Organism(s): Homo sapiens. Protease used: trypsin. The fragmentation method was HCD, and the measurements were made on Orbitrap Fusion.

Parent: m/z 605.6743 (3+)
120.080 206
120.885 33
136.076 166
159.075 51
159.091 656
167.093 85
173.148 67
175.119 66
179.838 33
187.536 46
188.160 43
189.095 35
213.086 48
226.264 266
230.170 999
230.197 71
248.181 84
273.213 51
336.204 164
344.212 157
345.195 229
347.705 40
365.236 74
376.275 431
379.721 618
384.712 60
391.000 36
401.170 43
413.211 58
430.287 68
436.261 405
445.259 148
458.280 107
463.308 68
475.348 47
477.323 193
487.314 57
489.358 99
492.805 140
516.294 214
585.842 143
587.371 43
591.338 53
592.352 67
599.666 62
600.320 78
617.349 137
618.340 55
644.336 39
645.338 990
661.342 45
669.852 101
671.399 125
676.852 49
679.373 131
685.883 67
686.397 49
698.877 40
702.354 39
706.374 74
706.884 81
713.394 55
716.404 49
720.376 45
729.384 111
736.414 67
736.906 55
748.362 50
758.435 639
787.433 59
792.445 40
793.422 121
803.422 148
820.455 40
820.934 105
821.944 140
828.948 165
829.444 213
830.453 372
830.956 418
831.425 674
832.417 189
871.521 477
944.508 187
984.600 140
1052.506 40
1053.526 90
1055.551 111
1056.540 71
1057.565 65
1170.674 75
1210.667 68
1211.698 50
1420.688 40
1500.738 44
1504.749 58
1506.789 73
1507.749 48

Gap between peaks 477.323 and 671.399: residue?
The peaks are 194.076 apart, matching histidine (H) with carbamidomethylation with residue mass 194.080.

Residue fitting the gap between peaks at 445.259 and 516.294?
They sit 71.035 apart, and that matches alanine (A) (residue mass 71.037).

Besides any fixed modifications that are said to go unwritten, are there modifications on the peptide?
Yes. The peptide carries the following: a TMT 6/10/11-plex tag on the N-terminus, carbamidomethylation on H9 and a TMT 6/10/11-plex tag on K11.

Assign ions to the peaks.
* 376.275 = y1
* 477.323 = y2
* 671.399 = y3
* 336.204 = y3(2+)
* 758.435 = y4
* 379.721 = y4(2+)
* 871.521 = y5
* 436.261 = y5(2+)
* 984.600 = y6
* 492.805 = y6(2+)
* 1170.674 = y7
* 585.842 = y7(2+)
* 685.883 = y9(2+)
* 736.414 = y10(2+)
* 344.212 = b1
* 445.259 = b2
* 516.294 = b3
* 645.338 = b4
* 831.425 = b5
* 944.508 = b6
* 669.852 = b9(2+)
* 720.376 = b10(2+)
* 661.342 = b9-NH3(2+)
* 803.422 = a5
* 599.666 = parent-H2O(3+)
* 159.091 = imm W
* 230.170 = whole tag

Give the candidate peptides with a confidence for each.
[TMT6plex]-NTAEWLLSH[Carbamidomethyl]TK[TMT6plex]
Confidence: highly likely

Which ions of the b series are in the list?
b1, b2, b3, b4, b5, b6, b9 and b10.

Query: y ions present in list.
y1, y2, y3, y4, y5, y6, y7, y9 and y10.

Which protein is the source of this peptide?
Purine nucleoside phosphorylase (PNP, P00491), residues 12 to 22.